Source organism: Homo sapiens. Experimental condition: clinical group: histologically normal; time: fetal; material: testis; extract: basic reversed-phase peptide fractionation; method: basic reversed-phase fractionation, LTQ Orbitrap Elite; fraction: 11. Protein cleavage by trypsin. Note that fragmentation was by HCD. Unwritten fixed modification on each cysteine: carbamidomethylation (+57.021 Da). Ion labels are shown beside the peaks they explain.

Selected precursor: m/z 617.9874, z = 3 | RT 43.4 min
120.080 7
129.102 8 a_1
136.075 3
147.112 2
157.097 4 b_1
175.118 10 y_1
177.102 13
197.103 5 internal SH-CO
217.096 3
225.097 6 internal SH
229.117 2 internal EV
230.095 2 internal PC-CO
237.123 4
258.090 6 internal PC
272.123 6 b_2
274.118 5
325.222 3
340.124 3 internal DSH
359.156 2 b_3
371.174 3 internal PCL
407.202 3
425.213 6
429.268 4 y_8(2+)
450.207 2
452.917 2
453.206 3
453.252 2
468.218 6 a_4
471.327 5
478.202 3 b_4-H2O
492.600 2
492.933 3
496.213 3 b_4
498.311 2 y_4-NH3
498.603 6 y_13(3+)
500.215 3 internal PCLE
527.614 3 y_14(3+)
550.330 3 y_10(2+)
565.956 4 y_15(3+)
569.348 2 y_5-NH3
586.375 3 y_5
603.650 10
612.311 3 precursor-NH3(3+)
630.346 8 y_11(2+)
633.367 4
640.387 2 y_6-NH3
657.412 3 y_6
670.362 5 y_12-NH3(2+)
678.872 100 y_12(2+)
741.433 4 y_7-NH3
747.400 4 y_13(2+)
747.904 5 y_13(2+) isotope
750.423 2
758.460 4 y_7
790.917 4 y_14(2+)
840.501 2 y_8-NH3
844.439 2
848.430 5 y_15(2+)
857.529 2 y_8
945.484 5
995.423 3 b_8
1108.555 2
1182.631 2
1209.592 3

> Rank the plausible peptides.
(carb)-LDSHPCLEVTAAALRR
Chance of being right: 99%